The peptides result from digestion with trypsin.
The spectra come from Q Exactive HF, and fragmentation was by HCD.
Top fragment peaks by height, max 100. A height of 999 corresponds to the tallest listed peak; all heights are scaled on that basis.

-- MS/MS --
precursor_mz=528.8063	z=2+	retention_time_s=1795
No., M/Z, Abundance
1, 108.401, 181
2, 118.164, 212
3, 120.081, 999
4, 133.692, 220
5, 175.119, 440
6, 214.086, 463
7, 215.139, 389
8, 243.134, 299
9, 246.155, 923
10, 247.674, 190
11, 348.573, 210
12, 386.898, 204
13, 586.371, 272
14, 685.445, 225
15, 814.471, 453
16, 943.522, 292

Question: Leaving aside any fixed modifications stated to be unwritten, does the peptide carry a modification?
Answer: No modifications to list.

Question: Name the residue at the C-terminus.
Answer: R (arginine).

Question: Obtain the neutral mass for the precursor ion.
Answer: First m/z − 1.00728, then × 2: 1055.598 Da.

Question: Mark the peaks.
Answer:
* 175.119 = y1
* 246.155 = y2
* 586.371 = y5
* 685.445 = y6
* 814.471 = y7
* 943.522 = y8
* 243.134 = b2
* 215.139 = a2

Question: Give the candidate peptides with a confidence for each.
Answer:
* IEEVLNLAR (prob. 99%)

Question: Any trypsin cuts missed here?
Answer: No.

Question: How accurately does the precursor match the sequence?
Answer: The deviation from the calculated m/z of 528.8060 is +0.5 ppm.